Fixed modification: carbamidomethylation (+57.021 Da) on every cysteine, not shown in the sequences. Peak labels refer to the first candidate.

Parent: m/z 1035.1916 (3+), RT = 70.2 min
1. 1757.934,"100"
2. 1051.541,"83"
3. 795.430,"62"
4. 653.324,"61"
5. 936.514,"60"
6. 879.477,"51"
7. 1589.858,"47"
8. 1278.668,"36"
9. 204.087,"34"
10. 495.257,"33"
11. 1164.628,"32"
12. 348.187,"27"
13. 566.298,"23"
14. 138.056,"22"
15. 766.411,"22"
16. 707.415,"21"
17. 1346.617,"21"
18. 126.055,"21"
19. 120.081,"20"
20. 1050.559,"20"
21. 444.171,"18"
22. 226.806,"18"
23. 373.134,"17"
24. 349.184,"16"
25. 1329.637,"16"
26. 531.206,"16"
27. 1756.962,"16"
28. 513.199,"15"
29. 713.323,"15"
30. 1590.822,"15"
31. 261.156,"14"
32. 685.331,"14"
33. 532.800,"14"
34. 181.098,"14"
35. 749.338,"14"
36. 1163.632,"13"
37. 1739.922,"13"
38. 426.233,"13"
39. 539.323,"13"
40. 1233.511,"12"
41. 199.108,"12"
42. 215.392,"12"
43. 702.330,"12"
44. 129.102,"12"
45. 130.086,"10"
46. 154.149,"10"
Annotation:
* 261.156 = y2 +NK
* 348.187 = y3 +S
* 495.257 = y4 +F
* 566.298 = y5 +A
* 653.324 = y6 +S
* 766.411 = y7 +I
* 936.514 = y9 +GL
* 1051.541 = y10 +N[+0.9840]
* 1164.628 = y11 +L
* 1278.668 = y12 +N
* 1589.858 = y15 +PTL
* 795.430 = y15 2+
* 1757.934 = y17 +PA
* 749.338 = b8
* 1346.617 = b14
* 129.102 = y1-H2O
* 130.086 = y1-NH3
* 1739.922 = y17-H2O
* 373.134 = b4-H2O
* 444.171 = b5-H2O
* 531.206 = b6-H2O
* 181.098 = int. PT-H2O
* 199.108 = int. PT
* 426.233 = int. PTLN
* 120.081 = immonium F
Rank 1: DSTSASLSAANNNIPAPTLNLN[+0.9840]GLISAFSNK 95%
Molecular formula: C132H215N37O49 | Error: +1.9 ppm | Intensity explained: 67% | Protein match: Peroxidase (OLEA9_A024386, A0A8S0U4X4) | Position in protein: 157-187 | Order taken from the database: D1-S8, A9-I14, P15-A16, P17-L19, G23-L24, N30-K31

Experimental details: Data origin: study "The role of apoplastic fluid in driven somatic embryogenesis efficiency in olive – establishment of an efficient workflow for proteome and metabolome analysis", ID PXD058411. The sample under study is from Olea europaea subsp. europaea. Conditions of this sample: strain: cultivar Galega vulgar, embryogenic line; material: conditioned culture medium (secretome). Digestion protease: trypsin. Data acquired on Orbitrap Exploris 240.